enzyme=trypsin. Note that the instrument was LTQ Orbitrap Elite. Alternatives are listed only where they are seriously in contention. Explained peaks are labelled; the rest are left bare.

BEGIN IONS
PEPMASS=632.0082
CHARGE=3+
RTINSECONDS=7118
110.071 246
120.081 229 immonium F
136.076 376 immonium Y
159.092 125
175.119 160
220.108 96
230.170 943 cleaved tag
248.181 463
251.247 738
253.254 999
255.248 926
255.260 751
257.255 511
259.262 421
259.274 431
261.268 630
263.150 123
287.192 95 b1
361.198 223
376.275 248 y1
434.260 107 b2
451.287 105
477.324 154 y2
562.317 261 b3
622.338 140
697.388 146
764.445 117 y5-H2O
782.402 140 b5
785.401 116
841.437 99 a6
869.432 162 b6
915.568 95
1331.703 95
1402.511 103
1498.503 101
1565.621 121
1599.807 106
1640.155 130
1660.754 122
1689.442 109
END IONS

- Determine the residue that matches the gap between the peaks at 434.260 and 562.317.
  The residue mass of glutamine (Q) is 128.059, which matches the gap of 128.057.

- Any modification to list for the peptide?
  Yes - a TMT 6/10/11-plex tag on the N-terminus and a TMT 6/10/11-plex tag on K14.

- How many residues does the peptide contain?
  14 residues.

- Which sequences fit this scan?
  [TMT6plex]-GFQYGSVGSGTFTK[TMT6plex], very high, 99%

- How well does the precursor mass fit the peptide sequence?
  The error is -0.5 ppm relative to the theoretical m/z of 632.0085.

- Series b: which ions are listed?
  b1, b2, b3, b5 and b6.

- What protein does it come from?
  Insulin-like growth factor 2 receptor (MGAL_10B031949, A0A8B6CYI6), residues 1870 to 1883.

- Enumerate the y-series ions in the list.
  y1 and y2.